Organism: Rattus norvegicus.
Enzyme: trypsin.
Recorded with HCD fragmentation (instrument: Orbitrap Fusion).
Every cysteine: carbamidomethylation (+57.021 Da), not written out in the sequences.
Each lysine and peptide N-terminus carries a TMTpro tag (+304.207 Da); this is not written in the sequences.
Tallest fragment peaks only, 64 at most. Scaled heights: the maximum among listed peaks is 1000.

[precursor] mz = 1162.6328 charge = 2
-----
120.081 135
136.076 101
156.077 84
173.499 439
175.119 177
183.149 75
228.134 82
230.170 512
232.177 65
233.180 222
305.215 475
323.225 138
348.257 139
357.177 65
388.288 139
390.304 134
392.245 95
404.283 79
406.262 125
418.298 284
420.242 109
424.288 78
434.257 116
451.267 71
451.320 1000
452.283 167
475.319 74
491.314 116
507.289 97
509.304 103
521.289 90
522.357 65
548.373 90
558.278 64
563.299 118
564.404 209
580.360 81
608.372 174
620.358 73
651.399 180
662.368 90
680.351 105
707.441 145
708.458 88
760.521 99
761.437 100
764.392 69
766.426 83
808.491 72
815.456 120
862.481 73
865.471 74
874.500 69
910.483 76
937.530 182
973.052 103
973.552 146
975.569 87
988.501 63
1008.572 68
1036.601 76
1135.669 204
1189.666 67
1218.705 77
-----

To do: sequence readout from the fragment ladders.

Precursor record: m/z 1162.6328 | charge 2+ | neutral mass 2323.251 Da.

y series (read from the C-terminus; start 19.018, water plus a proton):
y1 451.320: +432.302 = K(+304.21)
y2 580.360: +129.040 = E
y3 651.399: +71.039 = A
y4 766.426: +115.027 = D
Delta (MH+ - last y): 1557.83 = a stretch of undetermined residues

b ladder from the N-terminus, baseline proton = 1.007:
b1 452.283: +451.276 = F with the terminal +304.21
b2 509.304: +57.021 = G
b3 608.372: +99.068 = V
b4 707.441: +99.069 = V
b5 808.491: +101.050 = T
b6 937.530: +129.039 = E
b7 1036.601: +99.071 = V
b8 1135.669: +99.068 = V

Across the two ladders, b 1135.669 to the complement of y 766.426: 423.17 = a stretch of undetermined residues

From these steps alone: FGVVTEVV[423.17 Da]DAEK.

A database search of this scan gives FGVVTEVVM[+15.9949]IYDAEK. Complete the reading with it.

423.17 = M[+15.9949]IY (calculated 423.183)
Its calculated mass is 2323.263 Da, and the precursor gives 2323.251.

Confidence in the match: 0.99
Explained peaks: immonium F = 120.081, immonium Y = 136.076, intact tag = 305.215, a1+ = 424.288, y1+ = 451.320, b1+ = 452.283, b2+ = 509.304, y2+ = 580.360, b3+ = 608.372, y3+ = 651.399, b4+ = 707.441, y4+ = 766.426, b5+ = 808.491, b6+ = 937.530, b7+ = 1036.601, b8+ = 1135.669, b9-CH4SO+ = 1218.705